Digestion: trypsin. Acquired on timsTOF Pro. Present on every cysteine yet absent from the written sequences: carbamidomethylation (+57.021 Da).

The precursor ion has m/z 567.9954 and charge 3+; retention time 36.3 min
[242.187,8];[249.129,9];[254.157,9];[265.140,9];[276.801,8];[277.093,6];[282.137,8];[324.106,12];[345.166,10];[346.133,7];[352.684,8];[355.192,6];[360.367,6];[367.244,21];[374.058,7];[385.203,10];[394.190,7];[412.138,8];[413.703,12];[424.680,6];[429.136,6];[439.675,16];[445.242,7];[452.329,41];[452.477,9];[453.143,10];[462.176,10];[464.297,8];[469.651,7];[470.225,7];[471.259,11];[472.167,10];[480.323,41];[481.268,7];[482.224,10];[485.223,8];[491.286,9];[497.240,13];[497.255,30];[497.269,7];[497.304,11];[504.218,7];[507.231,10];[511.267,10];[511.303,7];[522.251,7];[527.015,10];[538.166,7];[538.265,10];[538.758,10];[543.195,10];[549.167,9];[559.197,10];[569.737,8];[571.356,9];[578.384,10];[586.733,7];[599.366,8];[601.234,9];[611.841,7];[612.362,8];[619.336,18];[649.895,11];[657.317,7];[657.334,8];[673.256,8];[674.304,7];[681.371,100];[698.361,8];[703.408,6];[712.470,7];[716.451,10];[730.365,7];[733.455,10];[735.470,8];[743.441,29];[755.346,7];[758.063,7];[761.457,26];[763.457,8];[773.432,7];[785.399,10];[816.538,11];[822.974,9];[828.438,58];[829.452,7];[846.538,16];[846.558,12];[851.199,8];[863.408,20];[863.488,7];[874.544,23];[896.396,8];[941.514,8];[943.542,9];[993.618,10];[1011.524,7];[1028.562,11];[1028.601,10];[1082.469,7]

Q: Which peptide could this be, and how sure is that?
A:
1) RPLIPPSIFIAHQGR | 0.99

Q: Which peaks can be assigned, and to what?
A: 497.255 is y4; 249.129 is y4^2; 681.371 is y6; 828.438 is y7; 941.514 is y8; 471.259 is y8^2; 1028.562 is y9; 611.841 is y11^2; 773.432 is y14^2; 254.157 is b2; 367.244 is b3; 480.323 is b4; 761.457 is b7; 874.544 is b8; 511.303 is b9^2; 1011.524 is y9-NH3; 743.441 is b7-H2O; 452.329 is a4; 445.242 is int. PSIF

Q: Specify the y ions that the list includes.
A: y4, y6, y7, y8, y9, y11 and y14.